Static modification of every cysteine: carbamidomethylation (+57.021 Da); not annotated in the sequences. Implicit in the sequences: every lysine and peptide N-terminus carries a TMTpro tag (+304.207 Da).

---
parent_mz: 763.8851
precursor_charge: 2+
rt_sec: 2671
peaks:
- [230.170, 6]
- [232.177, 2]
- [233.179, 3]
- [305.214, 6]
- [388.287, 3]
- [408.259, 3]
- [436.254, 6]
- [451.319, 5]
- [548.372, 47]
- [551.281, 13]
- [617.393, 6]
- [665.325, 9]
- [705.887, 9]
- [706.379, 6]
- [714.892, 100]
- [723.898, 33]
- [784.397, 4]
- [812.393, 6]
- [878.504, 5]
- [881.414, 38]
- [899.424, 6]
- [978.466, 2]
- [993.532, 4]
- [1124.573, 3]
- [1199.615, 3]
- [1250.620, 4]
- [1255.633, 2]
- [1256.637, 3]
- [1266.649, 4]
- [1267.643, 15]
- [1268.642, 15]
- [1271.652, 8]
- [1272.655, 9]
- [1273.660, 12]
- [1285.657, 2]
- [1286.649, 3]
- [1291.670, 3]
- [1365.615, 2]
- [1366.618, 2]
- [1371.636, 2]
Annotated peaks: 451.319 [y1] | 548.372 [y2] | 436.254 [b1] | 551.281 [b2] | 665.325 [b3] | 812.393 [b4] | 617.393 [y3-H3PO4] | 878.504 [y5-H3PO4] | 993.532 [y6-H3PO4] | 881.414 [b5-H3PO4] | 978.466 [b6-H3PO4] | 408.259 [a1] | 784.397 [a4] | 714.892 [precursor-H3PO4 2+] | 305.214 [whole tag]
What it could be: {"MDNFS[+79.9663]PK": "99%"}
Mods: phosphorylation on S5; Elemental formula: C52[13C]14H106N11[15N]4O21PS; Calculated monoisotopic mass: 1525.7497 Da; Cleavages seen: 6 of 6; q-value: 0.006; Protein's organism: Homo sapiens; Measured neutral mass: 1525.756 Da

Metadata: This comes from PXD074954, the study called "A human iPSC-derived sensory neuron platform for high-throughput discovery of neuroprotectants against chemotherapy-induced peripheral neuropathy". The sample was prepared from Homo sapiens. The sample: run type: fraction series; extract: Fe-NTA phosphopeptide enrichment; fraction: 13. Digestion was done with trypsin. Instrument = Orbitrap Ascend; fragmentation = HCD.